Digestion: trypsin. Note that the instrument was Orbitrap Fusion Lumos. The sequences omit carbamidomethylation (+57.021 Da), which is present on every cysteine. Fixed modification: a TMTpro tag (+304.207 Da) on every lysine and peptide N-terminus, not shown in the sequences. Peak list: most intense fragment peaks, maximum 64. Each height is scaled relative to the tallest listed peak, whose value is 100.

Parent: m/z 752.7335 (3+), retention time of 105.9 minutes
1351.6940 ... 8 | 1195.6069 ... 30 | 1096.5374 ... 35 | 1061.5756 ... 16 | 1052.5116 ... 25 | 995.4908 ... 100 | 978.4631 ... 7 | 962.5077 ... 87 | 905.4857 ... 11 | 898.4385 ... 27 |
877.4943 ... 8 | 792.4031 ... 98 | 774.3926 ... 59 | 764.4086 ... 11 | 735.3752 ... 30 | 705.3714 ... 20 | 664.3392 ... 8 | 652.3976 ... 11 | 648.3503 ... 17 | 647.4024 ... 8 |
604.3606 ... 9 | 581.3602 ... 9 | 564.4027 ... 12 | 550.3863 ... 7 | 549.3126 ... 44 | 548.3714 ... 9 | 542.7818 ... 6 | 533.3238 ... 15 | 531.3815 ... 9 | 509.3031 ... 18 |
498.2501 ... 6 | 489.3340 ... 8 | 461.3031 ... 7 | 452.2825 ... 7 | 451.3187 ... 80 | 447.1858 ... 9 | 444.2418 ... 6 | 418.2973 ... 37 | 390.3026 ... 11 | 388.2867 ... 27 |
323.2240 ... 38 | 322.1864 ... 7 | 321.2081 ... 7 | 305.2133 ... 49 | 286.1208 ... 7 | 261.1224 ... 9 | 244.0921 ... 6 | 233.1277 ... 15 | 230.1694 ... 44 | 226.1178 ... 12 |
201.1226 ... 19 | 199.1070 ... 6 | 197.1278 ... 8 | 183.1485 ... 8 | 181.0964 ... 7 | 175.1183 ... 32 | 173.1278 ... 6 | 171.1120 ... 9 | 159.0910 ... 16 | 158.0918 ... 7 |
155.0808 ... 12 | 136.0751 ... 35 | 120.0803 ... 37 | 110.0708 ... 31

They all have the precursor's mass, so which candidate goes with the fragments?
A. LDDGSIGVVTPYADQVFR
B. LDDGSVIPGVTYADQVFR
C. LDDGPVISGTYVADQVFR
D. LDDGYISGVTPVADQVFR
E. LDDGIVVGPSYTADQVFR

A, that is, LDDGSIGVVTPYADQVFR. Totals of matched b and y ions: 19 for A, 11 for B, 9 for C, 9 for D and 9 for E.

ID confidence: 99%
Explained peaks:
y1 +R: 175.1183
y2 +F: 322.1864
y4 +QV: 549.3126
y5 +D: 664.3392
y6 +A: 735.3752
y7 +Y: 898.4385
y8 +P: 995.4908
y8^2: 498.2501
y9 +T: 1096.5374
y10 +V: 1195.6069
y12 +GV: 1351.6940
b1 +L: 418.2973
b2 +D: 533.3238
b3 +D: 648.3503
b4 +G: 705.3714
b5 +S: 792.4031
b6 +I: 905.4857
b7 +G: 962.5077
b8 +V: 1061.5756
y1-NH3: 158.0918
y8-NH3: 978.4631
b5-H2O: 774.3926
a1: 390.3026
a5: 764.4086
a6: 877.4943
IG internal: 171.1120
SI-CO internal: 173.1278
TP-H2O internal: 181.0964
TP internal: 199.1070
SI internal: 201.1226
PY-CO internal: 233.1277
DQ internal: 244.0921
PY internal: 261.1224
PYAD internal: 447.1858
immonium F: 120.0803
immonium Y: 136.0751
cleaved tag: 305.2133